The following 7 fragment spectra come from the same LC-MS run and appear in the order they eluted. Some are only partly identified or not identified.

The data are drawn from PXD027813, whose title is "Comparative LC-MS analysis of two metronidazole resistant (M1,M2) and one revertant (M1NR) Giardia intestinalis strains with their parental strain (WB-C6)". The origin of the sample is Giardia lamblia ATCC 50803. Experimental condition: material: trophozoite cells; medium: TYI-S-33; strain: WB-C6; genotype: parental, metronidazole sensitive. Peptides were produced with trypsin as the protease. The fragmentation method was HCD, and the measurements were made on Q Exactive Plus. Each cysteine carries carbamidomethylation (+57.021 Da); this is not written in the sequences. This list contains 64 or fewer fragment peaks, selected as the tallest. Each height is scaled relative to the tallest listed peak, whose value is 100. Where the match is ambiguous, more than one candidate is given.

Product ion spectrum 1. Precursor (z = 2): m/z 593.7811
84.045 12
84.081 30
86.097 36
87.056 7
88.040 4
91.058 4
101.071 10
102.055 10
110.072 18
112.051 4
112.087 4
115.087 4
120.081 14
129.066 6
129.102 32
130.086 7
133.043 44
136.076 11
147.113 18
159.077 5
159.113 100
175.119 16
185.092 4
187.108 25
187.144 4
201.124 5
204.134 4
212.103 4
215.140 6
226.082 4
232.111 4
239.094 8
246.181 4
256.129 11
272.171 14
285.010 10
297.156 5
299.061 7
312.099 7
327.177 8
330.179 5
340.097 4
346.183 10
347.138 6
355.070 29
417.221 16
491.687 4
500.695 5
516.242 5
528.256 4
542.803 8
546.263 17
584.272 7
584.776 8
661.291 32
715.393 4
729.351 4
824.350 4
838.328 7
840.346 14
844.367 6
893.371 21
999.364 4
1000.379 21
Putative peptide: QNVDNVDEPR isolated at M+1
Reliability: more likely than not, 80%
Measured neutral mass: 1185.548 Da (M+1 peak)
Fragment assignments:
| m/z | ion |
|---|---|
| 84.045 | imm E-H2O |
| 87.056 | imm N |
| 88.040 | imm D |
| 101.071 | a1 |
| 102.055 | imm E |
| 112.087 | imm R-NH3 |
| 175.119 | y1 |
| 226.082 | b2-NH3 |
| 272.171 | y2 |
| 516.242 | y4 |
| 584.272 | precursor-H2O 2+ |
| 584.776 | precursor-H2O 2+ isotope |
| 729.351 | y6 |

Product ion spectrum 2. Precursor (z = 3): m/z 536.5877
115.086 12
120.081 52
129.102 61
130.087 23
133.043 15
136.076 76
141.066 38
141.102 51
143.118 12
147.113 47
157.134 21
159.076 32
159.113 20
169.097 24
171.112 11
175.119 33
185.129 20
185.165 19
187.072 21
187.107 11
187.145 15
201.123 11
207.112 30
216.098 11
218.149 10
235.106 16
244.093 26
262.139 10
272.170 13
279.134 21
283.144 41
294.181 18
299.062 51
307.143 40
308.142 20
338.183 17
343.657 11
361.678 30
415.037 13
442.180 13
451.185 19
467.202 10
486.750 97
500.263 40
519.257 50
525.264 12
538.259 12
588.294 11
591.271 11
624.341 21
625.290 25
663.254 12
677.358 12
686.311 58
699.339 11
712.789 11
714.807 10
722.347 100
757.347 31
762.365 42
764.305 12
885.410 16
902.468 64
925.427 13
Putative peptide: RPSTEDAQPSAEYR isolated at M+1
Reliability: almost certain, 99%
Mods: none; Formula: C66H103N21O26; Measured neutral mass: 1606.741 Da (M+1 peak)
Fragment assignments:
| m/z | ion |
|---|---|
| 136.076 | imm Y |
| 175.119 | y1 |
| 338.183 | y2 |
| 343.657 | b6 2+ |
| 361.678 | y6 2+ |
| 451.185 | internal SAEY |
| 538.259 | y4 |
| 625.290 | y5 |
| 686.311 | b6 |
| 722.347 | y6 |
| 757.347 | b7 |
| 885.410 | b8 |

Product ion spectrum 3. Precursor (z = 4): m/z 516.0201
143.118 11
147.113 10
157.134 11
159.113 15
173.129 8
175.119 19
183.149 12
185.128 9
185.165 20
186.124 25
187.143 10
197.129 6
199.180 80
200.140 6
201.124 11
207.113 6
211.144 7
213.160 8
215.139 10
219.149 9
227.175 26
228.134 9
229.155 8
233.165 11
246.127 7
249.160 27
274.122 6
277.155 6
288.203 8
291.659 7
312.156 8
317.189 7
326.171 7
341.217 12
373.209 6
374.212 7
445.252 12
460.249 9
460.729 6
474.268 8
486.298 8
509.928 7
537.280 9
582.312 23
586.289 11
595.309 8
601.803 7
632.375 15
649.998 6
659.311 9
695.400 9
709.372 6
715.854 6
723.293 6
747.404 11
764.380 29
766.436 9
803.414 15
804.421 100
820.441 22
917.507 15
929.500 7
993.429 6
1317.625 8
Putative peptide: IYAGKPLDGSEYAIHQAAR isolated at M+1
Reliability: almost certain, 99%
Mods: none; Formula: C92H142N26O28; Measured neutral mass: 2060.051 Da (M+1 peak)
Fragment assignments:
| m/z | ion |
|---|---|
| 175.119 | y1 |
| 249.160 | a2 |
| 277.155 | b2 |
| 291.659 | y5 2+ |
| 317.189 | y3 |
| 326.171 | internal PLD |
| 445.252 | y4 |
| 509.928 | y14 3+ |
| 582.312 | y5 |
| 595.309 | y17 3+ |
| 601.803 | y11 2+ |
| 659.311 | y12 2+ |
| 695.400 | y6 |
| 715.854 | y13 2+ |
| 764.380 | y14 2+ |
| 766.436 | y7 |
| 929.500 | y8 |
| 1317.625 | y12 |

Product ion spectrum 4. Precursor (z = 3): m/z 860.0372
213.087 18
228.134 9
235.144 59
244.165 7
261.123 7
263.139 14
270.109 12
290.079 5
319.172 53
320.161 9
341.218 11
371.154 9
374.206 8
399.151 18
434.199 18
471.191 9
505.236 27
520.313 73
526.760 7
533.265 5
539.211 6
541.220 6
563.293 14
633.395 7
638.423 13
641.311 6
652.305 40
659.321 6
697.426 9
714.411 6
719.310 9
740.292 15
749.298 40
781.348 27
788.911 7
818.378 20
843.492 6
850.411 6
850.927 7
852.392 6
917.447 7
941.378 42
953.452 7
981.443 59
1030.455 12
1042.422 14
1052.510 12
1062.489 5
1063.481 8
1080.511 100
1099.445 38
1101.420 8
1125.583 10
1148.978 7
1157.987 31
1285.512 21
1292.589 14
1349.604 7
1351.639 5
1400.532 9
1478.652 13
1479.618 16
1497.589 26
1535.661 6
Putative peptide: YVGNFRDEVPDGEGTCEFADGSR isolated at M+1
Reliability: almost certain, 99%
Mods: only the fixed ones; Formula: C108H157N31O41S; Measured neutral mass: 2577.090 Da (M+1 peak)
Fragment assignments:
| m/z | ion |
|---|---|
| 213.087 | internal PD |
| 235.144 | a2 |
| 263.139 | b2 |
| 270.109 | internal PDG |
| 290.079 | internal CE |
| 319.172 | y3 |
| 320.161 | b3 |
| 399.151 | internal PDGE |
| 434.199 | b4 |
| 471.191 | y8 2+ |
| 505.236 | y5 |
| 541.220 | y10-H2O 2+ |
| 652.305 | y6 |
| 740.292 | y14-H2O 2+ |
| 749.298 | y14 2+ |
| 781.348 | y7 |
| 852.392 | b7 |
| 941.378 | y8 |
| 953.452 | a8 |
| 981.443 | b8 |
| 1042.422 | y9 |
| 1052.510 | a9 |
| 1063.481 | b9-NH3 |
| 1080.511 | b9 |
| 1099.445 | y10 |
| 1148.978 | y21-H2O 2+ |
| 1157.987 | y21 2+ |
| 1285.512 | y12 |
| 1292.589 | b11 |
| 1349.604 | b12 |
| 1400.532 | y13 |
| 1478.652 | b13 |
| 1497.589 | y14 |
| 1535.661 | b14 |

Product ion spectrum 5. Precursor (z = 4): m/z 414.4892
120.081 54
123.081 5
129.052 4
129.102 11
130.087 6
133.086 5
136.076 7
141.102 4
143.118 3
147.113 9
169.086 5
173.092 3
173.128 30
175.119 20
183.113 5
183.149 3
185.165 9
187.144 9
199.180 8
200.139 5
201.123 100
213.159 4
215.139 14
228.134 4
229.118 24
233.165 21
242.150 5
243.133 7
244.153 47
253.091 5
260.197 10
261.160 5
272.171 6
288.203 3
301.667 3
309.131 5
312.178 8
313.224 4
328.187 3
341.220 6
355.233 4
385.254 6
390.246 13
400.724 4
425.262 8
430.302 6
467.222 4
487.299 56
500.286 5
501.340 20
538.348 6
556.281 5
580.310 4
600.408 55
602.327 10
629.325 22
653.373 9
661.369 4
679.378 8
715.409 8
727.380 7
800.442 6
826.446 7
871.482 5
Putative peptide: IFLDHTLVLDPSKR isolated at M+1
Reliability: almost certain, 99%
Mods: none; Formula: C76H124N20O21; Measured neutral mass: 1653.928 Da (M+1 peak)
Fragment assignments:
| m/z | ion |
|---|---|
| 120.081 | imm F |
| 175.119 | y1 |
| 233.165 | a2 |
| 244.153 | y4 2+ |
| 261.160 | b2 |
| 301.667 | y5 2+ |
| 328.187 | internal VLD |
| 390.246 | y3 |
| 467.222 | internal LDHT |
| 487.299 | y4 |
| 602.327 | y5 |
| 715.409 | y6 |
| 727.380 | b6 |

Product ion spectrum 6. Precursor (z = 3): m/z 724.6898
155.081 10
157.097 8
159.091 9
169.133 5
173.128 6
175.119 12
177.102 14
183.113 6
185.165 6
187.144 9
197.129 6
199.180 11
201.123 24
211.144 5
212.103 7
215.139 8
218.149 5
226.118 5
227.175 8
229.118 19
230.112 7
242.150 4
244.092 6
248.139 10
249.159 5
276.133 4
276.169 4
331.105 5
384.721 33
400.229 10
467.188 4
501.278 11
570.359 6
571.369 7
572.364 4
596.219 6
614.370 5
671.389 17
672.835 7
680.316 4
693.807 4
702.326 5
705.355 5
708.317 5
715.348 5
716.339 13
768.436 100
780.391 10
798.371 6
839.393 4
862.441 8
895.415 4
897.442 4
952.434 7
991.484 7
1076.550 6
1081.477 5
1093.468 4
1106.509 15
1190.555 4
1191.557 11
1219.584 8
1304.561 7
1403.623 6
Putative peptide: FKENWDTDGPNVPGITPQR isolated at M+1
Reliability: almost certain, 99%
Mods: none; Formula: C96H143N27O31; Measured neutral mass: 2171.048 Da (M+1 peak)
Fragment assignments:
| m/z | ion |
|---|---|
| 159.091 | imm W |
| 175.119 | y1 |
| 276.169 | b2 |
| 384.721 | y7 2+ |
| 400.229 | y3 |
| 501.278 | y4 |
| 614.370 | y5 |
| 671.389 | y6 |
| 693.807 | b12-NH3 2+ |
| 702.326 | b12 2+ |
| 768.436 | y7 |
| 1093.468 | b9 |
| 1304.561 | b11 |
| 1403.623 | b12 |

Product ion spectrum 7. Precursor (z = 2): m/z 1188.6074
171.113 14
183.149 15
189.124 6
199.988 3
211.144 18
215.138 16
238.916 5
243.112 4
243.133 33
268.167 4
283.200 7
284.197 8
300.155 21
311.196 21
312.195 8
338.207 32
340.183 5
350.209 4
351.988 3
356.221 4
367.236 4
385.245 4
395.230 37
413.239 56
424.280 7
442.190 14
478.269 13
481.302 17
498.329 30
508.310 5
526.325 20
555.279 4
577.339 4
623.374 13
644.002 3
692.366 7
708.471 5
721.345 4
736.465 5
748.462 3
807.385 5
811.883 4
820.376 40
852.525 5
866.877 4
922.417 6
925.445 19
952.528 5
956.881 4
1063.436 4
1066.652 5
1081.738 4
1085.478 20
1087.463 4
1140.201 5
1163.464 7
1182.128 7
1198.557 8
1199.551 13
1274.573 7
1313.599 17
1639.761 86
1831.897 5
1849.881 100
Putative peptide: ELLGLPLPTQDIYDDDVSMIK isolated at M+1
Reliability: almost certain, 99%
Mods: none; Formula: C106H171N23O36S; Measured neutral mass: 2375.200 Da (M+1 peak)
Fragment assignments:
| m/z | ion |
|---|---|
| 171.113 | internal LG |
| 183.149 | internal LP-CO |
| 211.144 | internal LP |
| 215.138 | a2 |
| 243.133 | b2 |
| 268.167 | internal GLP |
| 284.197 | internal LLG |
| 338.207 | b3-H2O |
| 356.221 | b3 |
| 385.245 | a4 |
| 395.230 | b4-H2O |
| 413.239 | b4 |
| 442.190 | internal PTQD |
| 478.269 | y4 |
| 498.329 | a5 |
| 508.310 | b5-H2O |
| 526.325 | b5 |
| 555.279 | internal PTQDI |
| 577.339 | y5 |
| 623.374 | b6 |
| 692.366 | y6 |
| 736.465 | b7 |
| 807.385 | y7 |
| 820.376 | y14 2+ |
| 922.417 | y8 |
| 925.445 | y16 2+ |
| 1085.478 | y9 |
| 1198.557 | y10 |
| 1199.551 | y10 isotope |
| 1313.599 | y11 |
| 1639.761 | y14 |
| 1831.897 | y16-H2O |
| 1849.881 | y16 |